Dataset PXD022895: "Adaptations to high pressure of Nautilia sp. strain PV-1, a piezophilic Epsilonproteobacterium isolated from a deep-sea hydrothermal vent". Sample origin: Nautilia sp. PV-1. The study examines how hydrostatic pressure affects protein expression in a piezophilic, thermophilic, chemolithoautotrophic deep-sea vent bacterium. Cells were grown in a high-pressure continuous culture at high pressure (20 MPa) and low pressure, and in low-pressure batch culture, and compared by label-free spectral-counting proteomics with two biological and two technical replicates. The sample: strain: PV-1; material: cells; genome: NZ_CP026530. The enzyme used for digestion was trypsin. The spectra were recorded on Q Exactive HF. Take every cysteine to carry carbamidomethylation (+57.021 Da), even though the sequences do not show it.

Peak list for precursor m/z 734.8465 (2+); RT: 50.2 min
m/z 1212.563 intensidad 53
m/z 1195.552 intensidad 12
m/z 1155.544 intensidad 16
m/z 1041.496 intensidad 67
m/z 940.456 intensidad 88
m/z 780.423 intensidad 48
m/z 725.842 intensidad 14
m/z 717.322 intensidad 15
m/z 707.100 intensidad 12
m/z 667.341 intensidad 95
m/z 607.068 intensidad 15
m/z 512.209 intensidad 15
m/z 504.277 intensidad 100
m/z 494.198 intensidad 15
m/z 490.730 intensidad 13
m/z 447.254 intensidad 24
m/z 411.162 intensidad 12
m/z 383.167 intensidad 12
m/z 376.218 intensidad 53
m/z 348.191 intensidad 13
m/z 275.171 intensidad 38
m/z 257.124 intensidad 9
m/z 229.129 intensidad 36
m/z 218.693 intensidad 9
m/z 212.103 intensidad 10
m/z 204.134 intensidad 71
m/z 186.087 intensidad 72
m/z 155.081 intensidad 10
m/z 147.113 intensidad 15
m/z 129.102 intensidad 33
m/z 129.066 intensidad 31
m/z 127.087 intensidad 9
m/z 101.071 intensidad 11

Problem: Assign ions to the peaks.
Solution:
a2 101.071
b2 129.066
y1-H2O 129.102
y1 147.113
b3 186.087
y2 204.134
a4 229.129
b4 257.124
y3 275.171
y4 376.218
b6-NH3 411.162
y5 447.254
y6 504.277
b7-NH3 512.209
y7 667.341
precursor-H2O^2 725.842
y8 780.423
y9 940.456
y10 1041.496
y11 1155.544
y12 1212.563

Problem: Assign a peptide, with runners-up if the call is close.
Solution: {"GAGAGNTCLYGATAGK": "99%"}

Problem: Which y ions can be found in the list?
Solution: y1, y2, y3, y4, y5, y6, y7, y8, y9, y10, y11 and y12.

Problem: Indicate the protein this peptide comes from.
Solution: glutamate synthase (NADPH) (NAMH_1569, B9L6G9, Nautilia profundicola), residues 1303 to 1318.